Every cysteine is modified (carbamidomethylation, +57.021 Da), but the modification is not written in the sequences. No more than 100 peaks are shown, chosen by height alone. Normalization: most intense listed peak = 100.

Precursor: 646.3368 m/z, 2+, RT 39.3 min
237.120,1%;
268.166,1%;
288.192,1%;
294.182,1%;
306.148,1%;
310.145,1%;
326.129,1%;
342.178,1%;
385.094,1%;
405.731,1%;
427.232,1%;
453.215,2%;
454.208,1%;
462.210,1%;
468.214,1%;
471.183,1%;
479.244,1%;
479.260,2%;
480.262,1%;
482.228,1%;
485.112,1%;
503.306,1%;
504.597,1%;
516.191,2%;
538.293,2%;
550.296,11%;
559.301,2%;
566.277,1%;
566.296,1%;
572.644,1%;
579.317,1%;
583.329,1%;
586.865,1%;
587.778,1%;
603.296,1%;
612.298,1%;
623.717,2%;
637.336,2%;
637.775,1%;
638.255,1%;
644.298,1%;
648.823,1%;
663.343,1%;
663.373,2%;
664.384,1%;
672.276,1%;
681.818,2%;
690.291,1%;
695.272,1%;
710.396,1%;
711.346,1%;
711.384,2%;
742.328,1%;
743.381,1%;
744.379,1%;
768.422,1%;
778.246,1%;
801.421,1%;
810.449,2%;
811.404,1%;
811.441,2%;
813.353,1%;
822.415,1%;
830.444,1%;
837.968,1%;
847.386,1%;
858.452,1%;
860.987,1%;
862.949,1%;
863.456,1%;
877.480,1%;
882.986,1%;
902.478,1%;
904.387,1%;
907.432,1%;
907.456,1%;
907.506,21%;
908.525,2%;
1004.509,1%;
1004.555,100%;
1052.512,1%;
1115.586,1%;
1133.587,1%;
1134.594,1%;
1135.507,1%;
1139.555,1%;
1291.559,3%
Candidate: SAEPPFIAGGAFK
Confidence in the match: 0.99
Calculated monoisotopic mass: 1290.6608 Da
Error: -1.4 ppm
Backbone bonds with an ion: 8 of 12
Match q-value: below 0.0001
Protein match: Peptidase, M16 family (CCNA_02721, A0A0H3CCX1)
Species: Caulobacter vibrioides
Measured neutral mass: 1290.659 Da
Residues the ladder does not order: S1-A2, G9-A11, F12-K13
Fragment assignments:
294.182,y2
479.260,y5
550.296,y6
663.373,y7
810.449,y8
405.731,y8(2+)
907.506,y9
1004.555,y10
1133.587,y11
482.228,b5
1115.586,y11-H2O
637.336,precursor-H2O(2+)
342.178,internal-PPF
480.262,y5 13C
1134.594,y11 13C

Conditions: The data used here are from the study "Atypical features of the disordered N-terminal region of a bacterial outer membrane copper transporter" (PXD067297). The specimen is from Caulobacter vibrioides NA1000. Sample conditions: strain: NA1000; medium: PYE. For digestion, trypsin was used. MS/MS acquired on timsTOF Pro.